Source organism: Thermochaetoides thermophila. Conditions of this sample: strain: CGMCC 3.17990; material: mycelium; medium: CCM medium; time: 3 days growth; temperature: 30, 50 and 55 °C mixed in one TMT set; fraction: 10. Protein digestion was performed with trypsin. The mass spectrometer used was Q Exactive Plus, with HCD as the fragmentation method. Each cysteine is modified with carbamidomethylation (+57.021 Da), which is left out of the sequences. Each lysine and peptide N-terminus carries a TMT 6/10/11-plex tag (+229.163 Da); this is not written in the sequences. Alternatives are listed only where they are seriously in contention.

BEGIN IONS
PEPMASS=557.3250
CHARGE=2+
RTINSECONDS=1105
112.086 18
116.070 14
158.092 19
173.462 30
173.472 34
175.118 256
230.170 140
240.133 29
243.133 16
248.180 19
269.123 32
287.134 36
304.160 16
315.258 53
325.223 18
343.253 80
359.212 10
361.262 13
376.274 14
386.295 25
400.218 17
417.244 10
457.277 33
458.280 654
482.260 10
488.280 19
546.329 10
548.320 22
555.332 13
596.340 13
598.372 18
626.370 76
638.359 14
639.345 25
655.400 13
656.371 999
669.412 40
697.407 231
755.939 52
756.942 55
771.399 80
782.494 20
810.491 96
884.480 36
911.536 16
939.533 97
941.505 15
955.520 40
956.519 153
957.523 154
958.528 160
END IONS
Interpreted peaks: 175.12 (y1 +R), 304.16 (y2 +E), 417.24 (y3 +I), 488.28 (y4 +A), 656.37 (y6 +PA), 771.40 (y7 +D), 343.25 (b1 +L), 458.28 (b2 +D), 555.33 (b3 +P), 626.37 (b4 +A), 697.41 (b5 +A), 810.49 (b6 +I), 939.53 (b7 +E), 158.09 (y1-NH3), 287.13 (y2-NH3), 400.22 (y3-NH3), 638.36 (y6-H2O), 639.35 (y6-NH3), 315.26 (a1), 598.37 (a4), 669.41 (a5), 782.49 (a6), 911.54 (a7), 548.32 (parent-H2O 2+), 240.13 (int PAA), 243.13 (int IE), 482.26 (int PAAIE), 112.09 (immonium R-NH3), 230.17 (tag ion)
Rank 1: LDPAAIER
Confidence: very strong, 99%
Other contenders: none
Modifications: only the fixed ones; Elemental formula: C46[13C]4H85N12[15N]O15; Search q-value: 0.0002; Protein match: mitochondrial processing peptidase (CTHT_0055060, G0SBW8); Taxon: Chaetomium thermophilum